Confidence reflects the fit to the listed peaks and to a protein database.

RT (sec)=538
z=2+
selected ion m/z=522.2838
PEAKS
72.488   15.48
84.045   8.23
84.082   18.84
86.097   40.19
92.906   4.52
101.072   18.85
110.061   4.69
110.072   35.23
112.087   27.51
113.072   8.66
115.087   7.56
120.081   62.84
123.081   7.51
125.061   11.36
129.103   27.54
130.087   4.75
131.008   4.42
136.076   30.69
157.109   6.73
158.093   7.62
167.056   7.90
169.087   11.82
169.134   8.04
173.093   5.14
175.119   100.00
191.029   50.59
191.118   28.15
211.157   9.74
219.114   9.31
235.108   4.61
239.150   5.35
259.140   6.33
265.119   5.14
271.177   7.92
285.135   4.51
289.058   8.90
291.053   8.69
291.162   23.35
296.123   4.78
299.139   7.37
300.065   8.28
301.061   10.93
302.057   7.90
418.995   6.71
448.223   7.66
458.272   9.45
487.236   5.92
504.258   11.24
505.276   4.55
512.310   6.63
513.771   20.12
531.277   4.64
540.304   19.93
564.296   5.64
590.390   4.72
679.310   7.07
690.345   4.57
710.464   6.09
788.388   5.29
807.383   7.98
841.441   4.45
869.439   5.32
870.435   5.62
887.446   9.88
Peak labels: y1 = 175.119, Imm-F = 120.081, Imm-H = 110.072, Imm-R-NH3 = 112.087, precursor-NH3²⁺ = 513.771, b4 = 540.304, y4 = 504.258, y7 = 887.446, y1-NH3 = 158.093, y1-H2O = 157.109, a4 = 512.310, y2-NH3 = 259.140, y4-NH3 = 487.236, y7-NH3 = 870.435, b2-NH3 = 239.150, b7 = 869.439, y6 = 788.388
Best hit: RVFHPMTR (95%)
Modifications: none
Calculated monoisotopic mass: 1042.5495 Da
Intensity explained: 40%
Bonds covered: 4 of 7
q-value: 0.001
Protein match: OmpA-like domain-containing protein (NITMOv2_0169, A0A0K2G6X2)
Precursor neutral mass: 1042.553 Da
Order not fixed by the main ion series: F3-H4, P5-T7

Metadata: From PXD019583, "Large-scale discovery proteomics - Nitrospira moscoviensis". The biological source of the sample is Nitrospira moscoviensis. Conditions of this sample: strain: M-1; genome: NZ_CP011801.1; material: cells; medium: NOB mineral salts medium with nitrite; setting: membrane bioreactor, steady state; extract: membrane protein fraction (DDM solubilised). For digestion, trypsin was used. MS used: Q Exactive.